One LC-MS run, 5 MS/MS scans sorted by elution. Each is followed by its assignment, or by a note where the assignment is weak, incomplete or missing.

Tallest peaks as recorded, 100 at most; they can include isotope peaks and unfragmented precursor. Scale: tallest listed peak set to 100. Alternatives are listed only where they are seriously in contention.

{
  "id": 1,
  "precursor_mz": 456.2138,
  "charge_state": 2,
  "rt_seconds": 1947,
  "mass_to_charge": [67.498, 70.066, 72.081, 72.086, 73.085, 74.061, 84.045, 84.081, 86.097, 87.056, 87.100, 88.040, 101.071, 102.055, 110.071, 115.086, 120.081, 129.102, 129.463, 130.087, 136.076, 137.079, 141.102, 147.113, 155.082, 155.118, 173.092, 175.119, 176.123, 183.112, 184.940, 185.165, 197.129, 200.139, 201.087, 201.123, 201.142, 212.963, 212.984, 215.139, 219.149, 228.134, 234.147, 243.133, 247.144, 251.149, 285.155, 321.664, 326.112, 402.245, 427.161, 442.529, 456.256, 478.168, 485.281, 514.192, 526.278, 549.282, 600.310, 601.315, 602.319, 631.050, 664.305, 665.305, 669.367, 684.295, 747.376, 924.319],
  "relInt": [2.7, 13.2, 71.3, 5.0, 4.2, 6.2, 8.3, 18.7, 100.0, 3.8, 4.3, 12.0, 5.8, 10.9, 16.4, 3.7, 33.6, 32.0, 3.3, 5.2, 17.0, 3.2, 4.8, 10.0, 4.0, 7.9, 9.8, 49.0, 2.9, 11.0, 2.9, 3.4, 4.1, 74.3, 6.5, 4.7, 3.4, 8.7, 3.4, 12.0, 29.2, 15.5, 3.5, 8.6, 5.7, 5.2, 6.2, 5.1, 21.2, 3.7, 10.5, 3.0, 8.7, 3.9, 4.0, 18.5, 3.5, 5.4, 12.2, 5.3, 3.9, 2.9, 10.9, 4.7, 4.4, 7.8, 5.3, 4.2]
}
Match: NIGLSTC[Trioxidation]R
Assignment confidence: 0.90
Bond coverage: 6 of 7
Labelled peaks: 175.119: y1+; 326.112: y2+; 427.161: y3+; 514.192: y4+; 684.295: y6+; 228.134: b2+; 285.155: b3+; 87.056: a1+; 200.139: a2+; 74.061: immonium T; 86.097: immonium L/I; 87.100: immonium L/I iso1; 176.123: y1+ iso1; 201.142: a2+ iso1

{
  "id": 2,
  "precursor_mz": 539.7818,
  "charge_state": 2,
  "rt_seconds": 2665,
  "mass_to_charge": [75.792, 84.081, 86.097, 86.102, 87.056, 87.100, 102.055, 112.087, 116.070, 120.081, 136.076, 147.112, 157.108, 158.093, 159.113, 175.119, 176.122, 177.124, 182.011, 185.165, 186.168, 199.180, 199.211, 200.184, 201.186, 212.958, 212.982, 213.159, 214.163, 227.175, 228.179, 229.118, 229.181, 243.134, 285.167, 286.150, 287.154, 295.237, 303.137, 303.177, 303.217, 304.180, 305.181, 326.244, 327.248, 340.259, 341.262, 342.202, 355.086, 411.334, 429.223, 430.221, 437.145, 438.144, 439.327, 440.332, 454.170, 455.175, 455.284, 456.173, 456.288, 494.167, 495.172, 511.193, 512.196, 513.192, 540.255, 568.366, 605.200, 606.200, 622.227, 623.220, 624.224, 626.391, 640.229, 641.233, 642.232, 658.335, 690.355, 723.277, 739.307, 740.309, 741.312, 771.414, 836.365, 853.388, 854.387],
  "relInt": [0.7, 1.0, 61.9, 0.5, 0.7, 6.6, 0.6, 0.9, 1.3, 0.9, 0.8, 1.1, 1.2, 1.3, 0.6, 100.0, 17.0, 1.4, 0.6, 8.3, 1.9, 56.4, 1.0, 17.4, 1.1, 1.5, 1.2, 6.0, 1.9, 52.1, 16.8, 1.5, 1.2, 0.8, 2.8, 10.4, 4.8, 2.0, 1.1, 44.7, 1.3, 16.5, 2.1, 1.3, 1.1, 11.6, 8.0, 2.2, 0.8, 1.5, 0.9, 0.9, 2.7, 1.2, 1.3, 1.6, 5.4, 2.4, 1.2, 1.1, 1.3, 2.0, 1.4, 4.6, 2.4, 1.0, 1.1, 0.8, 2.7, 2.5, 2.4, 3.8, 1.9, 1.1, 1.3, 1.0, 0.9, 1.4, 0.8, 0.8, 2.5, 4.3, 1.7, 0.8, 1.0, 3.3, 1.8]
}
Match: LIIVEGC[Trioxidation]QR
Assignment confidence: 0.90
Bond coverage: 7 of 8
Labelled peaks: 175.119: y1+; 303.177: y2+; 454.170: y3+; 511.193: y4+; 640.229: y5+; 739.307: y6+; 227.175: b2+; 340.259: b3+; 439.327: b4+; 568.366: b5+; 157.108: y1-H2O+; 158.093: y1-NH3+; 285.167: y2-H2O+; 286.150: y2-NH3+; 437.145: y3-NH3+; 494.167: y4-NH3+; 622.227: y5-H2O+; 199.180: a2+; 411.334: a4+; 185.165: int(IV-CO); 213.159: int(IV); 229.118: int(VE); 326.244: int(IIV); 342.202: int(IVE); 455.284: int(IIVE); 86.097: immonium L/I; 102.055: immonium E; 112.087: immonium R-NH3; 87.100: immonium L/I iso1; 176.122: y1+ iso1; 177.124: y1+ iso2; 186.168: int(IV-CO) iso1; 200.184: a2+ iso1; 201.186: a2+ iso2; 214.163: int(IV) iso1; 228.179: b2+ iso1; 229.181: b2+ iso2; 287.154: y2-NH3+ iso1; 304.180: y2+ iso1; 305.181: y2+ iso2; 438.144: y3-NH3+ iso1; 455.175: y3+ iso1; 512.196: y4+ iso1; 641.233: y5+ iso1; 642.232: y5+ iso2

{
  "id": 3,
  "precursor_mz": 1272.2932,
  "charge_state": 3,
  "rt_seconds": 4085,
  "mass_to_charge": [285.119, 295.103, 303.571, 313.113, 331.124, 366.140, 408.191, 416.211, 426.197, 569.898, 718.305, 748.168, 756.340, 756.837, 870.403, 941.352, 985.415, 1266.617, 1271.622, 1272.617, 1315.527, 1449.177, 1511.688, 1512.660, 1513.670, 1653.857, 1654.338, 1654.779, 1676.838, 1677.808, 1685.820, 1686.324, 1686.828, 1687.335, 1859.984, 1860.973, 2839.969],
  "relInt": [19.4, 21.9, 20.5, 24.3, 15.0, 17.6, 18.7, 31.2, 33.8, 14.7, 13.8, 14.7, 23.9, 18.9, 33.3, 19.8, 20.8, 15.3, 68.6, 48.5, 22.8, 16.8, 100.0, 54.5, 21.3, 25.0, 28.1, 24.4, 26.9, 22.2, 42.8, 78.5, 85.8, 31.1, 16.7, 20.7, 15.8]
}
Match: EGGSIPVTLTFQEATGKNVM[Oxidation]LLPVGSADDGAHSQNEK selected as M+1
Assignment confidence: 0.60
Labelled peaks: 870.403: y8+; 985.415: y9+; 1315.527: y13+; 1511.688: y15+; 756.340: y15++; 1685.820: y32++; 331.124: b4+; 1676.838: y32-H2O++; 313.113: b4-H2O+; 426.197: b5-H2O+; 756.837: y15++ iso1; 1686.324: y32++ iso1; 1686.828: y32++ iso2; 1687.335: y32++ iso3

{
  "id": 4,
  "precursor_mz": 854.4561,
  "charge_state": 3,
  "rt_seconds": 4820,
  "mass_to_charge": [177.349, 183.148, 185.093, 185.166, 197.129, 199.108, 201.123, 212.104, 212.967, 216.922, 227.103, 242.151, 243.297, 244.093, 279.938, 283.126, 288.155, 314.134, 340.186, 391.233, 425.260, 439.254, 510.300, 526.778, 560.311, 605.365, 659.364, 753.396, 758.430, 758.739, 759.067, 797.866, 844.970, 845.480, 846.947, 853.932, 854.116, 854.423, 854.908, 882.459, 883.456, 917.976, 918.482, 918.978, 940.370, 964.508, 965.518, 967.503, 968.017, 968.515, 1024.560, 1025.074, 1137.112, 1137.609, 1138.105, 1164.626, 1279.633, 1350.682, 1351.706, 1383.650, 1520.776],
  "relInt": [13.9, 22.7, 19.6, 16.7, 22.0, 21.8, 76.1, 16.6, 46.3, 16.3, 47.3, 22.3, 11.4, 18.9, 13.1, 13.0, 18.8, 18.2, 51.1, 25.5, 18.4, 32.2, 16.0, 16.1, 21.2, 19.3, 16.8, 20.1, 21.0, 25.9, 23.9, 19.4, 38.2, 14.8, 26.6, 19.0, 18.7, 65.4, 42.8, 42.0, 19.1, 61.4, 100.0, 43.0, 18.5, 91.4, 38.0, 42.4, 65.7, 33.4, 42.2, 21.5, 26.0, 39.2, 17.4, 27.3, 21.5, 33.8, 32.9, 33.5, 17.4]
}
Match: SLSPELVAAATAVADSLPFDKQTTK selected as M+1
Assignment confidence: 0.99
Bond coverage: 12 of 24
Labelled peaks: 605.365: y5+; 964.508: y8+; 1164.626: y10+; 1279.633: y11+; 1350.682: y12+; 1520.776: y14+; 846.947: y16++; 882.459: y17++; 917.976: y18++; 967.503: y19++; 1137.112: y22++; 201.123: b2+; 288.155: b3+; 854.116: parent+++; 242.151: int(VAA); 314.134: int(SPE); 340.186: int(PEL); 439.254: int(PELV); 918.482: y18++ iso1; 918.978: y18++ iso2; 965.518: y8+ iso1; 1137.609: y22++ iso1; 1138.105: y22++ iso2

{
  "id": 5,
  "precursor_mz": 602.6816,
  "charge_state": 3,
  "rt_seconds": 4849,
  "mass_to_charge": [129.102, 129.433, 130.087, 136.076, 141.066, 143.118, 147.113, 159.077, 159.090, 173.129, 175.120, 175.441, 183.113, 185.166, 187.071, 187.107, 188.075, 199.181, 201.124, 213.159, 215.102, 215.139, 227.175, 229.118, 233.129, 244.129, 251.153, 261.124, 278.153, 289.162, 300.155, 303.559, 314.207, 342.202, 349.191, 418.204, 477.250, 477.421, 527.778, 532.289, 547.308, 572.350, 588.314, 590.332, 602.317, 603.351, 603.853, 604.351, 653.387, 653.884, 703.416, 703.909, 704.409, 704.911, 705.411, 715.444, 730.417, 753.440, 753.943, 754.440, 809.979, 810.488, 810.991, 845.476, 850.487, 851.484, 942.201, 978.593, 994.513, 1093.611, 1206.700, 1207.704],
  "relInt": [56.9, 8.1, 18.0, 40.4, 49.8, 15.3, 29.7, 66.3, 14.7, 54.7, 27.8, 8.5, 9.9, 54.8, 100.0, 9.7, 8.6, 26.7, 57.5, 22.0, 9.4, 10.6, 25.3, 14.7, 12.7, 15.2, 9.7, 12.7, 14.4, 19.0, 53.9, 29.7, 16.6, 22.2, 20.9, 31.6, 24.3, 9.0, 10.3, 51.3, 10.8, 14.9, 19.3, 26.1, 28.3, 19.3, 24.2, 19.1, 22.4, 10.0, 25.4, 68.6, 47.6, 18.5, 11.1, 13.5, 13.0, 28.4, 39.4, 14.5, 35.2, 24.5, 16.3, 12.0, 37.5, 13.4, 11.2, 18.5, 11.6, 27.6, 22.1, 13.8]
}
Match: GELVTVLDKFLIQAMK selected as M+1
Assignment confidence: 0.99
Bond coverage: 13 of 15
Labelled peaks: 147.113: y1+; 278.153: y2+; 349.191: y3+; 477.250: y4+; 590.332: y5+; 703.416: y6+; 850.487: y7+; 1093.611: y9+; 547.308: y9++; 1206.700: y10+; 653.387: y11++; 703.909: y12++; 753.440: y13++; 809.979: y14++; 187.071: b2+; 300.155: b3+; 129.102: y1-H2O+; 130.087: y1-NH3+; 261.124: y2-NH3+; 159.077: a2+; 173.129: int(VT-CO); 183.113: int(VT-H2O); 185.166: int(LV-CO); 199.181: int(LI-CO); 201.124: int(VT); 213.159: int(LV); 227.175: int(LI); 229.118: int(LD); 244.129: int(DK); 314.207: int(LVT); 342.202: int(ELV); 188.075: b2+ iso1; 653.884: y11++ iso1; 704.409: y12++ iso1; 704.911: y12++ iso2; 705.411: y12++ iso3; 753.943: y13++ iso1; 754.440: y13++ iso2; 851.484: y7+ iso1; 1207.704: y10+ iso1

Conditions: Sample: Bos taurus. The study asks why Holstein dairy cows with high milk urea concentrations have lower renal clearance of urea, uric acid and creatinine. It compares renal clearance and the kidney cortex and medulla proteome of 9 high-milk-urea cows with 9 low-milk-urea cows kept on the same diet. Recorded for this sample: strain: German Holstein; material: kidney cortex and medulla; medium: total mixed ration, 15% crude protein. Protein cleavage by trypsin. Instrument = Q Exactive HF.